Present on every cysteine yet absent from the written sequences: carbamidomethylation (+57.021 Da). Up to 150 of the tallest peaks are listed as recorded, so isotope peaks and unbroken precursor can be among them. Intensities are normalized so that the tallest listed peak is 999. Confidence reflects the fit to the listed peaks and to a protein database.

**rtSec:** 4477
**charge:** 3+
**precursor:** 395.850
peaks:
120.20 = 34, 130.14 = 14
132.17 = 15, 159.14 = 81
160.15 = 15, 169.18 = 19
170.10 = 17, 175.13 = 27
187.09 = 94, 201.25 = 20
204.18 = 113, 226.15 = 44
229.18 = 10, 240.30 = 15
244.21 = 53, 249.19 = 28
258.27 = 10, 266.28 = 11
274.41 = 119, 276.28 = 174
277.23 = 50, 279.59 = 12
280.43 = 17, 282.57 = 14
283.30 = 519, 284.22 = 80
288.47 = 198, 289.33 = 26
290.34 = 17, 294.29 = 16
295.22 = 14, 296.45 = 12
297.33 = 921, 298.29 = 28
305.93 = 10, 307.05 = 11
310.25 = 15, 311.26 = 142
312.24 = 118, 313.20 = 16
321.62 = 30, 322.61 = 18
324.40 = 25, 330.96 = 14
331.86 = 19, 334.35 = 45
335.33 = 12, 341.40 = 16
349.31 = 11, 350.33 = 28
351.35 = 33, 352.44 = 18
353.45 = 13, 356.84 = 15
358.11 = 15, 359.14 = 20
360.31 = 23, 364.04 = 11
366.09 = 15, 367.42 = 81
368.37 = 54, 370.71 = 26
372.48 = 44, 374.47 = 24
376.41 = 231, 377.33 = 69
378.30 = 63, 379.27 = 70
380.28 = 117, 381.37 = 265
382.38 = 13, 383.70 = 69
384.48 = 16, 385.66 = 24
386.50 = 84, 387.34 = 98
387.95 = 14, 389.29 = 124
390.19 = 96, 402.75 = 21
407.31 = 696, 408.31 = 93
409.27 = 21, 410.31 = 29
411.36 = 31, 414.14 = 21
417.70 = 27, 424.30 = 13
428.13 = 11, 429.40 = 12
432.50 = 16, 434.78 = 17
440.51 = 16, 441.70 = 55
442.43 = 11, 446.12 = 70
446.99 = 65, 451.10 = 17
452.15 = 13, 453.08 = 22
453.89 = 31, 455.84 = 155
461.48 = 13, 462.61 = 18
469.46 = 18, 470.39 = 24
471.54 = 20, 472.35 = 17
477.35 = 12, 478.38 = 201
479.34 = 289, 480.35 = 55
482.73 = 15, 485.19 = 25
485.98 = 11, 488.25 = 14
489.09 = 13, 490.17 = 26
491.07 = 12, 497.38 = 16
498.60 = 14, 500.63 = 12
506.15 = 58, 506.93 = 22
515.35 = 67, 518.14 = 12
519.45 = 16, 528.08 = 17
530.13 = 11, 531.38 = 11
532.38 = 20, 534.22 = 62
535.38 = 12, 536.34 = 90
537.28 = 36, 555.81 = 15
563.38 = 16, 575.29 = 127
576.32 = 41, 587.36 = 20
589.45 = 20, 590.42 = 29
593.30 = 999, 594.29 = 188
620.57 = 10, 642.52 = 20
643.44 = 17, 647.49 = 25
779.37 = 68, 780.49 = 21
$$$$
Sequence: DKDSFWMTR
Assignment confidence: firm
Elemental formula: C52H76N14O16S
Calculated mass: 1184.5284 Da
Intensity explained: 42%
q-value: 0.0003
Assignments:
Imm-F 120.20
Imm-W 159.14
y1 175.13
y3²⁺ 204.18
b2 244.21
y2 276.28
y4²⁺ or b5²⁺ 297.33
b3 359.14
b6-H2O²⁺ 381.37
y3-H2O 389.29
y3 407.31
y3 13C 408.31
b7²⁺ 455.84
b5-H2O or y4-H2O 575.29
y4 or b5 593.30
b6 779.37
b6 13C 780.49

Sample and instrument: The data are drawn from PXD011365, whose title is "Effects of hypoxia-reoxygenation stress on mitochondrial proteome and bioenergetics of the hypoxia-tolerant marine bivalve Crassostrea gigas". Sample from Magallana gigas. Sample conditions: material: gill mitochondria; extract: phosphoprotein-enriched mitochondrial proteins. The digestion used trypsin. The method of fragmentation was CID. Fragments were measured at unit resolution, so match them within 0.5 m/z.